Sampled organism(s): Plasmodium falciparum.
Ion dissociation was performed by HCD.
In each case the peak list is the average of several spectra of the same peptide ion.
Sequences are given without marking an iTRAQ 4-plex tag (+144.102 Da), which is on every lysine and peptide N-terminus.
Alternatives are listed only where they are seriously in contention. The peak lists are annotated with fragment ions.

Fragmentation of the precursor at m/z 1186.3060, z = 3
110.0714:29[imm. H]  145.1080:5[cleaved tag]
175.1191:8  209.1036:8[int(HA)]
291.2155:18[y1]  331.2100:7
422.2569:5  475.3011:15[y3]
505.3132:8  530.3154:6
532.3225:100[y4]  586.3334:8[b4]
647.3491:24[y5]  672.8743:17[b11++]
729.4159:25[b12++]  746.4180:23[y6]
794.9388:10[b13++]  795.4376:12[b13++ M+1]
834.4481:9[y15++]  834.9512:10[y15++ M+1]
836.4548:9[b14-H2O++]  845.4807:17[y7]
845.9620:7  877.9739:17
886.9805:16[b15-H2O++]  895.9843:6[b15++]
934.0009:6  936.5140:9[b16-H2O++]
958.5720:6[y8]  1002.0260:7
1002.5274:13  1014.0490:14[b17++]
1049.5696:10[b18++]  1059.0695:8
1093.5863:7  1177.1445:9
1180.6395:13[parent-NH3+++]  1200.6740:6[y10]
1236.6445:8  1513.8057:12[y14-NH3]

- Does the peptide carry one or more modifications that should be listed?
  No, none to report.

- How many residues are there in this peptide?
  31 residues.

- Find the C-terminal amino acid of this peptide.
  That is lysine (K).

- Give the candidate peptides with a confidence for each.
  VINDRFGIVEGLMTTVHASTANQLVVDGPSK
Confidence: almost certain